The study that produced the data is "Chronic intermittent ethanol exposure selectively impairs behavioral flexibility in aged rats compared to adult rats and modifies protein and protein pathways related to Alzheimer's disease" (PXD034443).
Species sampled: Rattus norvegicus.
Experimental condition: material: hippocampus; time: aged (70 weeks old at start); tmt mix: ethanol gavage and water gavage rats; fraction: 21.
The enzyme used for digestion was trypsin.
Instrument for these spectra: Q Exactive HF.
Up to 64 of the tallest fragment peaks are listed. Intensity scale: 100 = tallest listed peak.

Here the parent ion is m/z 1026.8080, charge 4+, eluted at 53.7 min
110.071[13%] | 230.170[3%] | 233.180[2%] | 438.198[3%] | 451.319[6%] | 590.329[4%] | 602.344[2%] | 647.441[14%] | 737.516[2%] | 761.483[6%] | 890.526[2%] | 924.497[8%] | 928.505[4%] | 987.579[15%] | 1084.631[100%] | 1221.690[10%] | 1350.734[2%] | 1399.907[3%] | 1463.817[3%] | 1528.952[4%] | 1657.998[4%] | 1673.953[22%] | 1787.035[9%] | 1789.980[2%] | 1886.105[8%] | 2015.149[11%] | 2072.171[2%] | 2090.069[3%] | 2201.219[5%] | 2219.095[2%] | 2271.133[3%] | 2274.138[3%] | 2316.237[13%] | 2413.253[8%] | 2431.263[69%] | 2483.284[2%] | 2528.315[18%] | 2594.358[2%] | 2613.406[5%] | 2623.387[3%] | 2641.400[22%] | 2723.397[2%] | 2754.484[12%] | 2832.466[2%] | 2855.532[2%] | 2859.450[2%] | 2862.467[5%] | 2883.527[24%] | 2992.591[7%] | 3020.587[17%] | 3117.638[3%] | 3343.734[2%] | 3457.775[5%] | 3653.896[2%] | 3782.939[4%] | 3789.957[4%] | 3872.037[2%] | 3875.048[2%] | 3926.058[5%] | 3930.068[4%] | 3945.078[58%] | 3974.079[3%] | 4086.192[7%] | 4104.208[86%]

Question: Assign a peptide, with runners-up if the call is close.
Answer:
#1 (tmtpro)-K(tmtpro)K(tmtpro)TEEEEVEGEDDPILEHPPENPVK(tmtpro): 99%

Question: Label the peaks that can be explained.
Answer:
* 110.071 = immonium H
* 438.198 = internal PPEN
* 451.319 = y1
* 590.329 = internal PILEH
* 602.344 = y8-H2O 2+
* 647.441 = y3
* 737.516 = b1
* 761.483 = y4
* 890.526 = y5
* 987.579 = y6
* 1084.631 = y7
* 1221.690 = y8
* 1350.734 = y9
* 1399.907 = b4
* 1463.817 = y10
* 1528.952 = b5
* 1657.998 = b6
* 1673.953 = y12
* 1787.035 = b7
* 1886.105 = b8
* 2015.149 = b9
* 2072.171 = b10
* 2090.069 = y16
* 2201.219 = b11
* 2219.095 = y17
* 2316.237 = b12
* 2413.253 = b13-H2O
* 2431.263 = b13
* 2528.315 = b14
* 2613.406 = a15
* 2623.387 = b15-H2O
* 2641.400 = b15
* 2754.484 = b16
* 2855.532 = a17
* 2883.527 = b17
* 2992.591 = a18
* 3020.587 = b18
* 3117.638 = b19
* 3343.734 = b21
* 3457.775 = b22
* 3653.896 = b24
* 4104.208 = p

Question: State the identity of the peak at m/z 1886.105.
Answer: Identity of m/z 1886.105: b8 - the first 8 residues (KKTEEEEV), charge 1+.

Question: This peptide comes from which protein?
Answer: Protein IMPACT (Impact, Q5GFD9), residues 128 to 152.

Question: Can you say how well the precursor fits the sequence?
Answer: m/z calculated: 1026.8087. Resulting error: -0.7 ppm.